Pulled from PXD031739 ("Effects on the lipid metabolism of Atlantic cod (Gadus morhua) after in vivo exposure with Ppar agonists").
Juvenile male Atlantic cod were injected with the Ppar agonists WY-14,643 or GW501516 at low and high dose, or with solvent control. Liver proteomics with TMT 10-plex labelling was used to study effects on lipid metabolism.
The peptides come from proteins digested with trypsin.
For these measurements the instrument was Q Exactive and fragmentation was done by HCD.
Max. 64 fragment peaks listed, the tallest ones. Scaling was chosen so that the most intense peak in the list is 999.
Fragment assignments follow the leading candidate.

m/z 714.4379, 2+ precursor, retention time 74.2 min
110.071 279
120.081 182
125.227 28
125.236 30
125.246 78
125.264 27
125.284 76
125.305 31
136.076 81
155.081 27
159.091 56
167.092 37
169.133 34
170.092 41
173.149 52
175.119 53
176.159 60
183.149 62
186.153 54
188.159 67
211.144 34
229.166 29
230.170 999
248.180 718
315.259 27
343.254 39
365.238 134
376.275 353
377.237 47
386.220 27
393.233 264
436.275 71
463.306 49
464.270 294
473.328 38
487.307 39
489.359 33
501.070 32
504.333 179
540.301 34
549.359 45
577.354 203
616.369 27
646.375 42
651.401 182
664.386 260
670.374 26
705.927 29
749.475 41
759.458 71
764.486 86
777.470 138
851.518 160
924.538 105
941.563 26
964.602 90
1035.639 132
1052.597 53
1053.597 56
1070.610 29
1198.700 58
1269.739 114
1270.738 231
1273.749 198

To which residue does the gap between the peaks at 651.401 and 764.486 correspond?
Here the gap is 113.085, a match for leucine or isoleucine (L/I) with its residue mass of 113.084.

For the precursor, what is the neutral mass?
1426.861 Da, found by subtracting 1.00728 from the m/z and multiplying the difference by 2.

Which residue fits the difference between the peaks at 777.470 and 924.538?
The residue matching the gap of 147.068 is phenylalanine (F), residue mass 147.068.

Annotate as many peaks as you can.
376.275: y_1+; 504.333: y_2+; 651.401: y_3+; 764.486: y_4+; 851.518: y_5+; 964.602: y_6+; 1035.639: y_7+; 393.233: b_1+; 464.270: b_2+; 577.354: b_3+; 664.386: b_4+; 777.470: b_5+; 924.538: b_6+; 1052.597: b_7+; 487.307: y_2-NH3+; 646.375: b_4-H2O+; 759.458: b_5-H2O+; 365.238: a_1+; 436.275: a_2+; 549.359: a_3+; 749.475: a_5+; 705.927: prec-NH3++; 120.081: immonium F; 136.076: immonium Y; 230.170: intact tag; 1053.597: b_7+ M+1

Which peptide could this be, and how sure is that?
[TMT6plex]-YALSLFQK[TMT6plex]
Assignment confidence: high